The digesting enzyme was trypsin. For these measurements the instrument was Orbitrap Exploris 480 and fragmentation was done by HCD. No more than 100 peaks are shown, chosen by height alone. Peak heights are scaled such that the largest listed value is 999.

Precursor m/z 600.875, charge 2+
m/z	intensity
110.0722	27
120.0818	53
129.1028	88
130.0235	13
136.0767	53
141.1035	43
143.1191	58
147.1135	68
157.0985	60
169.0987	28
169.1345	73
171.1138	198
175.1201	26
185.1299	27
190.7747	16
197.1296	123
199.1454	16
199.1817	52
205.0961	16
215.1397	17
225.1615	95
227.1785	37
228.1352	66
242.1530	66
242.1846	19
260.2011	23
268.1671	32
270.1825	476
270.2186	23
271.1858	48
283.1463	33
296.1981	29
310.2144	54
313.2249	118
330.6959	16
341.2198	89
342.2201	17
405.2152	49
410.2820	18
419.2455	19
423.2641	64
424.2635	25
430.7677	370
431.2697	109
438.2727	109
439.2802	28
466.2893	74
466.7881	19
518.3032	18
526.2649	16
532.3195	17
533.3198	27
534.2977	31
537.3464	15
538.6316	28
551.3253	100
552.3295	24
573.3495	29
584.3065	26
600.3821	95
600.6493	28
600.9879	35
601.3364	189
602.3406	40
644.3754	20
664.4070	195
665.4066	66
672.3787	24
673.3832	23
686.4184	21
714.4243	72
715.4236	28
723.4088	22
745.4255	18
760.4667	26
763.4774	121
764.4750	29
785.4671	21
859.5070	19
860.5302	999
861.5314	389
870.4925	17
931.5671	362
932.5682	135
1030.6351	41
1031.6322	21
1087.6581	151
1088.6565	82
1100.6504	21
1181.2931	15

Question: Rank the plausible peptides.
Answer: {"LGVAPVIQYLK": "99%"}

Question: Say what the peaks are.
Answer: 129.1028 [y1-H2O] | 136.0767 [Y immonium] | 141.1035 [internal AP-CO] | 143.1191 [a2] | 147.1135 [y1] | 157.0985 [internal GV] | 169.0987 [internal AP] | 169.1345 [internal PV-CO] | 171.1138 [b2] | 197.1296 [internal PV] | 228.1352 [internal GVA] | 242.1530 [internal IQ] | 242.1846 [a3] | 260.2011 [y2] | 268.1671 [internal VAP] | 270.1825 [b3] | 271.1858 [b3 iso1] | 310.2144 [internal PVI] | 313.2249 [a4] | 341.2198 [b4] | 342.2201 [b4 iso1] | 405.2152 [internal IQY] | 410.2820 [a5] | 423.2641 [y3] | 424.2635 [y3 iso1] | 430.7677 [y7 2+] | 431.2697 [y7 2+ iso1] | 438.2727 [b5] | 439.2802 [b5 iso1] | 466.2893 [y8 2+] | 466.7881 [y8 2+ iso1] | 518.3032 [internal IQYL] | 534.2977 [y4-NH3] | 537.3464 [b6] | 551.3253 [y4] | 552.3295 [y4 iso1] | 601.3364 [internal PVIQY] | 602.3406 [internal PVIQY iso1] | 664.4070 [y5] | 665.4066 [y5 iso1] | 714.4243 [internal PVIQYL] | 715.4236 [internal PVIQYL iso1] | 763.4774 [y6] | 764.4750 [y6 iso1] | 860.5302 [y7] | 861.5314 [y7 iso1] | 931.5671 [y8] | 932.5682 [y8 iso1] | 1030.6351 [y9] | 1031.6322 [y9 iso1] | 1087.6581 [y10] | 1088.6565 [y10 iso1]

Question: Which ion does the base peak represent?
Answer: Ion: y7. m/z: 860.5302. Corresponds to the last 7 residues (PVIQYLK), charge 1+.